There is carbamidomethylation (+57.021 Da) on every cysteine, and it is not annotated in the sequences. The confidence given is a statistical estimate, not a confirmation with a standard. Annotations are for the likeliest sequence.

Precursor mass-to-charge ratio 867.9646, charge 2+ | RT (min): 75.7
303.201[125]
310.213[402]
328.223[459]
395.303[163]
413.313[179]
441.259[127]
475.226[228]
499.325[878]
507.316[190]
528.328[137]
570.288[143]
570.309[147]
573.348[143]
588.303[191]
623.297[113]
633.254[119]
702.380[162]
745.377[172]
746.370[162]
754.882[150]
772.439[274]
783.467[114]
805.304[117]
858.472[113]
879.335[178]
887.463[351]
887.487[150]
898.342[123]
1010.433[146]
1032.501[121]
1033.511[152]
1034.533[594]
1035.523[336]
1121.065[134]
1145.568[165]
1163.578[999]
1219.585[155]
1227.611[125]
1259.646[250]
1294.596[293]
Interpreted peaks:
mz,ion
303.201,y3+
310.213,b3-H2O+
328.223,b3+
499.325,y5+
746.370,y13-NH3++
754.882,y13++
772.439,y7+
887.463,y8+
1034.533,y9+
1145.568,y10-H2O+
1163.578,y10+
1219.585,b10-NH3+
1294.596,y11+
Sequence: LLTLMEFN[+0.9840]CLPVVGK, 99%
Calculated mass: 1733.9096 Da; Intensity explained: 54%; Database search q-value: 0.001; Taxon: Chlamydomonas reinhardtii; Precursor neutral mass: 1733.915 Da; Order not shown by the fragments: C9-L10, P11-V12, V13-K15

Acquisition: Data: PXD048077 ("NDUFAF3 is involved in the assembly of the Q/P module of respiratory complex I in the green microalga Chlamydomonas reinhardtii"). The material is from Chlamydomonas reinhardtii. Sample conditions: material: purified mitochondria; extract: immunoprecipitation eluate. The sample was digested using trypsin. The mass spectrometer was Q Exactive.